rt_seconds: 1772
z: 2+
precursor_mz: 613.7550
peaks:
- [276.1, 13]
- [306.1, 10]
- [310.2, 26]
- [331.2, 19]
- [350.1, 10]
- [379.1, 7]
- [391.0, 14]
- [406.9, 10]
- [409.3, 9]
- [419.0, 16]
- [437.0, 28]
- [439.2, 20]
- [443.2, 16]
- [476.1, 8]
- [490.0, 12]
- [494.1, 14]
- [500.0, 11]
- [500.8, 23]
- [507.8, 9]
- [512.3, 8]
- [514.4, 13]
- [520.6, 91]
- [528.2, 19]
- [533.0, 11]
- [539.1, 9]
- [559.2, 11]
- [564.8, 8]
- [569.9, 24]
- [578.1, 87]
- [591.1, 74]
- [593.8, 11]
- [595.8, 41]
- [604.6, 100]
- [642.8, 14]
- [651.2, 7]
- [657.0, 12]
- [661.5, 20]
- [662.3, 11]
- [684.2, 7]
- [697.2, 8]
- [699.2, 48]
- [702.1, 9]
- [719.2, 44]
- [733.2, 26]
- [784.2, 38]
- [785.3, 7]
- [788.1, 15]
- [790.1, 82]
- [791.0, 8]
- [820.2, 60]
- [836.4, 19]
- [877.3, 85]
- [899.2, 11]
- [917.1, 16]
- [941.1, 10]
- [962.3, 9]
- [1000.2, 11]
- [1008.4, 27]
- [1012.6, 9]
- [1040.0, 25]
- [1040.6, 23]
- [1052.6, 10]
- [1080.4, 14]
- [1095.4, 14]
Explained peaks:
y2 +YK 310.2
y5 +YME 733.2
y6 +G 790.1
y7 +S 877.3
y8²⁺ +Y 520.6
y9²⁺ +D 578.1
b3 +ADY 350.1
b4 +S 437.0
b5 +G 494.1
b6 +Y 657.0
b7 +M 788.1
b8 +E 917.1
b9 +Y 1080.4
b4-H2O 419.0
b5-H2O 476.1
b8-H2O 899.2
y3 or y7²⁺ 439.2
precursor-H2O²⁺ 604.6
y6 13C 791.0
Potential peptides:
- ADYSGYMEYK: very strong
PTMs: none | Formula: C55H75N11O19S | Calculated monoisotopic mass: 1225.4961 Da | Precursor error: -0.6 ppm | Matched intensity: 45% | Backbone bonds with an ion: 9 of 9 | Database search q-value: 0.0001 | Precursor neutral mass: 1225.495 Da

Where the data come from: Digestion: trypsin. The spectra come from Orbitrap Fusion Lumos, and fragmentation was by CID. The fragment scans are low resolution (about ±0.5 m/z).